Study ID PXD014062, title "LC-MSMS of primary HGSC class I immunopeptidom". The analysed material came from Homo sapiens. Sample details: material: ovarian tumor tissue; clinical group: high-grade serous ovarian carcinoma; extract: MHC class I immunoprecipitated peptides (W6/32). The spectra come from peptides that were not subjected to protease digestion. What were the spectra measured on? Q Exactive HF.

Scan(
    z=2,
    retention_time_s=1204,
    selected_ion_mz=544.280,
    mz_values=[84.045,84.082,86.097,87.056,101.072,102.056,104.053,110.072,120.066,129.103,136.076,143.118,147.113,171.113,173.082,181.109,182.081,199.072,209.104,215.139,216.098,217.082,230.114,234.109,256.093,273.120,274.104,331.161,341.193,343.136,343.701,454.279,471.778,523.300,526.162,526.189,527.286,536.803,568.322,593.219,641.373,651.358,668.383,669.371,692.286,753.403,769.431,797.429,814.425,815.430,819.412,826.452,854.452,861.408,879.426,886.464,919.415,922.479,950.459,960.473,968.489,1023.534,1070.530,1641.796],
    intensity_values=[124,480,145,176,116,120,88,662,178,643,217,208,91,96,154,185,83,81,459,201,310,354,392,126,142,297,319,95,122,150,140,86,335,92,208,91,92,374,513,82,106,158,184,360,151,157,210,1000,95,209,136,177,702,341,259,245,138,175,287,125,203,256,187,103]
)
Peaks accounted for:
797.429: b7
854.452: b8
568.322: b5
669.371: b6
217.082: y2-NH3
274.104: y3-NH3
216.098: y2-H2O
273.120: y3-H2O
769.431: a7
968.489: b9
120.066: y1
826.452: a8
87.056: immonium N
651.358: b6-H2O
86.097: immonium L/I
234.109: y2
84.045: immonium Q-NH3
341.193: b3
102.056: y1-H2O
101.072: immonium Q
641.373: a6
454.279: b4
Top candidate: SPRLNTQGNT, 99%
Modified residues: none; Chemical formula: C43H74N16O17; Matched intensity: 40%; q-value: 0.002; Source protein: Mucin-16 (MUC16, Q8WXI7); Position in protein: 1720-1729; Organism: Homo sapiens; Order not shown by the fragments: S1-R3